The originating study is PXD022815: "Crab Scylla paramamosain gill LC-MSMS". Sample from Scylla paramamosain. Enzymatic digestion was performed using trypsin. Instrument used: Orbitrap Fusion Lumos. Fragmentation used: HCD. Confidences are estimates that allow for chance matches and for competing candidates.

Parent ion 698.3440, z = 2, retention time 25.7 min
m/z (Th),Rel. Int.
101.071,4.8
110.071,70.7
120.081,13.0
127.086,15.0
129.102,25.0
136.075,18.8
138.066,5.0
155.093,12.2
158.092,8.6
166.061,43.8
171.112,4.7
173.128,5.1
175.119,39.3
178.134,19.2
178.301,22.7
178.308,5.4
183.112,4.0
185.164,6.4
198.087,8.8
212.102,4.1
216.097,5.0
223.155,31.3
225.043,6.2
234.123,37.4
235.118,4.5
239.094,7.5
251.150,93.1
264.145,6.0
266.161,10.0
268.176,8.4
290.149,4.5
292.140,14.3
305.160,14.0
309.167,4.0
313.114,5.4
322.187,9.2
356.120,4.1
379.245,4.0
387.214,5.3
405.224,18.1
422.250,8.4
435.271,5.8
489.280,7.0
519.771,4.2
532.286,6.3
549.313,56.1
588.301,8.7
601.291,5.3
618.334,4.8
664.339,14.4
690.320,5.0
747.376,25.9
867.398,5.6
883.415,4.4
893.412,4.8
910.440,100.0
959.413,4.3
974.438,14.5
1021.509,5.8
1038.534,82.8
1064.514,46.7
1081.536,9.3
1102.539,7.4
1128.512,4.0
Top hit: LHK[+43.0058]YM[+15.9949]DNIFR [90%]
Monoisotopic mass: 1394.6765 Da
Precursor error: -2.2 ppm
Matched intensity: 52%
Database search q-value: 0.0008
Precursor neutral mass: 1394.673 Da
Residues the ladder does not order: L1-H2, Y4-M5
Labelled peaks:
* 110.071 = imm H
* 120.081 = imm F
* 136.075 = imm Y
* 158.092 = y1-NH3
* 175.119 = y1
* 223.155 = a2
* 251.150 = b2
* 305.160 = y2-NH3
* 322.187 = y2
* 405.224 = b3-NH3
* 422.250 = b3
* 435.271 = y3
* 532.286 = y4-NH3
* 549.313 = y4
* 664.339 = y5
* 747.376 = y6-CH4SO
* 910.440 = y7-CH4SO
* 974.438 = y7
* 1081.536 = y8-CH4SO
* 1128.512 = y8-NH3